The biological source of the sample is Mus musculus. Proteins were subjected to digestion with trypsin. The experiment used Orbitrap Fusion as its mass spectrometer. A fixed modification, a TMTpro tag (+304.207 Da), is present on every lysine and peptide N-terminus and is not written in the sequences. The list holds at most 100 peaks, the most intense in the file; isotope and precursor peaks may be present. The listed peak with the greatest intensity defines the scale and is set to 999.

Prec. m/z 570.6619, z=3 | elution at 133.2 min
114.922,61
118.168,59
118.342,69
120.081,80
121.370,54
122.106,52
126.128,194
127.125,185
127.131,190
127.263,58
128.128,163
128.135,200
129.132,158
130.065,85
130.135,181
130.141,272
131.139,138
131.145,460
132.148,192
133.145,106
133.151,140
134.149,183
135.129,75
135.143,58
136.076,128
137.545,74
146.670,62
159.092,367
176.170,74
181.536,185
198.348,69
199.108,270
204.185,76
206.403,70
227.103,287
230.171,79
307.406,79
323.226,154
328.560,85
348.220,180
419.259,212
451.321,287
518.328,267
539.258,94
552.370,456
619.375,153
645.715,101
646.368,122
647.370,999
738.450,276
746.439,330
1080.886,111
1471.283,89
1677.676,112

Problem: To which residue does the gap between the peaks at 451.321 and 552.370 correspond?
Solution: Gap of 101.049 observed, consistent with residue mass 101.048 for threonine (T).

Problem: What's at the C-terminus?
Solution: Lysine, symbol K.

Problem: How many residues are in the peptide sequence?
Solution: It contains 9 residues.

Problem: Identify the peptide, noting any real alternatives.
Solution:
1. NVEVPEWTK, probability 99%

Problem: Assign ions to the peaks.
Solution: tag reporter = 126.13, tag reporter = 127.13, tag reporter = 127.13, tag reporter = 128.13, tag reporter = 128.14, tag reporter = 129.13, tag reporter = 130.14, tag reporter = 130.14, tag reporter = 131.14, tag reporter = 131.15, tag reporter = 132.15, tag reporter = 133.15, tag reporter = 133.15, tag reporter = 134.15, tag reporter = 135.14, immonium W = 159.09, int. PE-CO = 199.11, int. PE = 227.10, b1 = 419.26, y1 = 451.32, b2 = 518.33, y2 = 552.37, a3 = 619.38, y8++ = 646.37, b3 = 647.37, y3 = 738.45, b4 = 746.44

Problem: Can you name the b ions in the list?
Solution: b1, b2, b3 and b4.